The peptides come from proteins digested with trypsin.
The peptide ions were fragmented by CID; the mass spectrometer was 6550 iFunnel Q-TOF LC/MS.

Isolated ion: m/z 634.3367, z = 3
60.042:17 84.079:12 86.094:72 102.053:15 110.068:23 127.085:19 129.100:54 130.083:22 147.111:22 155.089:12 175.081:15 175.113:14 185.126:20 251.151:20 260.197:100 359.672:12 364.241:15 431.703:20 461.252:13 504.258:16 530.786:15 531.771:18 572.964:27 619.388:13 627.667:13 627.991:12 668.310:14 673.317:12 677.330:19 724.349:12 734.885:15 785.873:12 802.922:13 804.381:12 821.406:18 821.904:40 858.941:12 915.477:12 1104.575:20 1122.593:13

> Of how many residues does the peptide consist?
Number of residues: 17.

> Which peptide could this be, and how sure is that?
1) ALLHLAGYDSVKEEDLK: very strong

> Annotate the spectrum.
y1 147.111, y2 260.197, y4 504.258, y9^2 531.771, y12^2 677.330, y15^2 858.941, y15^3 572.964, y16^2 915.477, b2 185.126, b6 619.388, b15^2 821.406, y1-H2O 129.100, y1-NH3 130.083, y12-H2O^2 668.310, b11-H2O 1122.593, imm. K-NH3 84.079, imm. L/I 86.094, imm. H 110.068